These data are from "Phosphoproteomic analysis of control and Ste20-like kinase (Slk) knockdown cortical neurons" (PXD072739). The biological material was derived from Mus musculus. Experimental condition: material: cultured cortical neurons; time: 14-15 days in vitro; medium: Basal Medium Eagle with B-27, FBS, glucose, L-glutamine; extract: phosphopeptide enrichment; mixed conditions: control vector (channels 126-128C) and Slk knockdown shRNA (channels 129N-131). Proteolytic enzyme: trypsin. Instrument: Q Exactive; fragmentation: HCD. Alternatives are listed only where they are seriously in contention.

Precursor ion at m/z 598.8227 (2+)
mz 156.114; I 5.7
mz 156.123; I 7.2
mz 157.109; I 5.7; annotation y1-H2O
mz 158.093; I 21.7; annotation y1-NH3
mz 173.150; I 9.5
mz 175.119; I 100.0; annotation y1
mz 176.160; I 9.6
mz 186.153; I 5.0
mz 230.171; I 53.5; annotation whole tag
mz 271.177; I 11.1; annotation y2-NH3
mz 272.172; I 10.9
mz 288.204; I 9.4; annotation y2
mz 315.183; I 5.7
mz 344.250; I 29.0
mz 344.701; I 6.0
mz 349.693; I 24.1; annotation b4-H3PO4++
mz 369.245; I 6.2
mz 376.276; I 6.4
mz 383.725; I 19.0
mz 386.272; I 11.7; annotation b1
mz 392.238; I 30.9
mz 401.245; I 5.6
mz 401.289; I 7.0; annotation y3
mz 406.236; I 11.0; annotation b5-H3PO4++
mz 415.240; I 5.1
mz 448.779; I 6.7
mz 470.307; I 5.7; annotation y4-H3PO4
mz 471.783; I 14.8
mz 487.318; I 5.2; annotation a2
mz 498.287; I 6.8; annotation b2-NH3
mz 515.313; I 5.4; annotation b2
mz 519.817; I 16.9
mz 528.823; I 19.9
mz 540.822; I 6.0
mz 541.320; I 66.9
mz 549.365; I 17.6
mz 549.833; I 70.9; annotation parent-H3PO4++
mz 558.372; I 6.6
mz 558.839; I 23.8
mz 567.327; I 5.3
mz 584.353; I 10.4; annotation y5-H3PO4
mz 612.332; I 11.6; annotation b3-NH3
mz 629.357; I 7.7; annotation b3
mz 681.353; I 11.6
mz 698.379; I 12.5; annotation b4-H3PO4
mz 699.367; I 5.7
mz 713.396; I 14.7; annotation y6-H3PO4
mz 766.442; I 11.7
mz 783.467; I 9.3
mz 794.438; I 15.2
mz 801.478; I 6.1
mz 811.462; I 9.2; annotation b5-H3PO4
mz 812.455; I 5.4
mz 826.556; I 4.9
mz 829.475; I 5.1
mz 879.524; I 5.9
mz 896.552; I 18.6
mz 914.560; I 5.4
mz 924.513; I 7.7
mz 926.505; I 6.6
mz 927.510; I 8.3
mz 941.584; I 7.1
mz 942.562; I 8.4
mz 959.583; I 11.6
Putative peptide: [+229.1629]-RENS[+79.9663]LLR (0.99)
Mods: a TMT 6/10/11-plex tag on the N-terminus and phosphorylation on S4; Molecular formula: C44[13C]4H87N15[15N]O17P; Calculated monoisotopic mass: 1195.6277 Da; Precursor error: +2.6 ppm; Explained intensity: 45%; Bond coverage: 6 of 6; Protein match: Connector enhancer of kinase suppressor of ras 2 (Cnksr2, Q80YA9); Location: 464-470; Protein's organism: Mus musculus; Residues whose order the peaks leave open: none